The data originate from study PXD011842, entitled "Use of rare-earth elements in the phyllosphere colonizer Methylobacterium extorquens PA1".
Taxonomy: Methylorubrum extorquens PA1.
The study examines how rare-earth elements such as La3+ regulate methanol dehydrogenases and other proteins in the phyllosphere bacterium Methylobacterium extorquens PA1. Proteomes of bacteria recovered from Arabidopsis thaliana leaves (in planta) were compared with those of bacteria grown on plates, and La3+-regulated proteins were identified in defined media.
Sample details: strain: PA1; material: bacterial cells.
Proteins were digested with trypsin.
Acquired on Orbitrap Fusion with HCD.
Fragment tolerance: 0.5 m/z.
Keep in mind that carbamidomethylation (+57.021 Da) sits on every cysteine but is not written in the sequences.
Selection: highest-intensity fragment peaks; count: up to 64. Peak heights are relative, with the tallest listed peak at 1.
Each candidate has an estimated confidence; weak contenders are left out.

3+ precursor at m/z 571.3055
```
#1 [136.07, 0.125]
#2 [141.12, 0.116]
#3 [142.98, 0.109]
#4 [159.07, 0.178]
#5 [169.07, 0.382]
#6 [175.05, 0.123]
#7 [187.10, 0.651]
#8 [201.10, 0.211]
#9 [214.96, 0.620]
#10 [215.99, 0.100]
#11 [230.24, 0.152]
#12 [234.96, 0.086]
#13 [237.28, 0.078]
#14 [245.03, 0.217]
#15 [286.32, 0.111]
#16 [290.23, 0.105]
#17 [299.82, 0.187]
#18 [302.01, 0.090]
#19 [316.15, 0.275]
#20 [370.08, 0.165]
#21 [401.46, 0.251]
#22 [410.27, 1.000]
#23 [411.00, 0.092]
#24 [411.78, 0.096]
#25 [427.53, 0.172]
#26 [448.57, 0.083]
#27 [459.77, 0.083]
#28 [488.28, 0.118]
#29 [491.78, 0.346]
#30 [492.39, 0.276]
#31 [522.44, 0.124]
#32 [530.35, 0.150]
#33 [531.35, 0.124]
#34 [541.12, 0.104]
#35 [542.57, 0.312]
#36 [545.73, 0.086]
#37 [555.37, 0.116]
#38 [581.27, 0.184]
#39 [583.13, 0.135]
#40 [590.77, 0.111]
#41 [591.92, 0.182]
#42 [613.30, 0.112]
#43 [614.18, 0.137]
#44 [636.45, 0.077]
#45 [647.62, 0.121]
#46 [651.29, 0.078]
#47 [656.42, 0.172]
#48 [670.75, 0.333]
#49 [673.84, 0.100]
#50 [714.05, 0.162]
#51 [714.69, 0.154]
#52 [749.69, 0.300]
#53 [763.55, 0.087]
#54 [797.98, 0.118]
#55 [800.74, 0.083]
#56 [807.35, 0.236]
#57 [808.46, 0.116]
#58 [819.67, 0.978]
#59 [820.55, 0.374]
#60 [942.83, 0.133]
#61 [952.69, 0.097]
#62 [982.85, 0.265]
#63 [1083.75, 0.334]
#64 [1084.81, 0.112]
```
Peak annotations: imm. Y 136.07 | a2 187.10 | b3 286.32 | y3 401.46 | y7^2 410.27 | y8^2 491.78 | b10-H2O^2 522.44 | b5 530.35 | y9^2 542.57 | y10^2 591.92 | b12-H2O^2 or y11-H2O^2 647.62 | y5 651.29 | b12^2 or y11^2 656.42 | y12^2 714.05 | y13^2 749.69 | y14^2 807.35 | y7 819.67 | y7 M+1 820.55 | y8 982.85 | y9 1083.75 | y9 M+1 1084.81
Peptide: VDADEVTYPAHILLR
Confidence in the match: 99%
Alternative assignments: n/a
PTMs: none; Formula: C77H122N20O24; Calculated mass: 1710.8941 Da; Error: +0.3 ppm; Explained intensity: 49%; Bond coverage: 9 of 14; Measured neutral mass: 1710.895 Da; Order not shown by the fragments: D4-E5, P9-A10, H11-I12, L13-R15